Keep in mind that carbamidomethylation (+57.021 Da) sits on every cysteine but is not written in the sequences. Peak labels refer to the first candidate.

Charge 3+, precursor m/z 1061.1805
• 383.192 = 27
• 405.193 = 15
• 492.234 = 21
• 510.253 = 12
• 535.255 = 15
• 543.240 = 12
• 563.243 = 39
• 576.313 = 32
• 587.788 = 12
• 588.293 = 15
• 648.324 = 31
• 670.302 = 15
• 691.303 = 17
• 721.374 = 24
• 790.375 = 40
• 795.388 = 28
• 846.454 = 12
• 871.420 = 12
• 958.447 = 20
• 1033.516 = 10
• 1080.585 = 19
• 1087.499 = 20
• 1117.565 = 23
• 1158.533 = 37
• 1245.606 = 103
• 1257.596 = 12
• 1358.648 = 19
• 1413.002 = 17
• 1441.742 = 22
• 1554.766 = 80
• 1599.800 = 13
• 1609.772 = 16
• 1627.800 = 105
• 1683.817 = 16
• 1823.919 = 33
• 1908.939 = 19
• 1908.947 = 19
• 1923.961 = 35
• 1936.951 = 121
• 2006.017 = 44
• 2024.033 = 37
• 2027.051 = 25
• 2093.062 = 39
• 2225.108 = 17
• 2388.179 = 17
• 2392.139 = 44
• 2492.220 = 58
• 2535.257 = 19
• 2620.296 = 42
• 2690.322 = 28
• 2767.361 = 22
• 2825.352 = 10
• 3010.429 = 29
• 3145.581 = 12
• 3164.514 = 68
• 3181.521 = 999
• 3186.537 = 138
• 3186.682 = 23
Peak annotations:
- 405.19: y3 +EEK
- 492.23: y4 +S
- 648.32: y6 +GV
- 795.39: y7 +F
- 958.45: y8 +Y
- 1087.50: y9 +E
- 1158.53: y10 +A
- 1257.60: y11 +V
- 1358.65: y12 +T
- 1554.77: y14 +PV
- 1683.82: y15 +E
- 1936.95: y18 +PVG
- 576.31: b5
- 1117.57: b10
- 587.79: b11²⁺ +G
- 1245.61: b12 +A
- 1441.74: b14 +PV
- 721.37: b14²⁺
- 1627.80: b16 +GE
- 1823.92: b18 +PV
- 2024.03: b20 +TV
- 2690.32: b26
- 535.26: y9-H2O²⁺
- 2492.22: y24-NH3
- 871.42: b8-H2O
- 1609.77: b16-H2O
- 2006.02: b20-H2O
- 1599.80: a16
- 383.19: PVGE internal
- 588.29: b11²⁺ iso1
Peptide candidates:
* KATFQPTDEVGAPVGEPVTVAEYFGVSEEK (fairly confident, 90%)
Molecular formula: C143H217N33O49
Theoretical neutral mass: 3180.5503 Da
Bond coverage: 16 of 29
Organism: Caulobacter vibrioides
Stretches of unproven order: K1-Q5, P6-V10, P13-V14, P17-V18, G25-V26, E28-K30

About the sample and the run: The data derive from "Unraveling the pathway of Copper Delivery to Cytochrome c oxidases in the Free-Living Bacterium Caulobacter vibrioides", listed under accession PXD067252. Source species: Caulobacter vibrioides NA1000. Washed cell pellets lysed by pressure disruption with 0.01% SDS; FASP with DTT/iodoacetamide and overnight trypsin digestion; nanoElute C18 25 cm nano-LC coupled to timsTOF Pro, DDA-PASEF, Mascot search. Experimental condition: strain: NA1000; material: whole cells. Proteins were subjected to digestion with trypsin. Instrument: timsTOF Pro.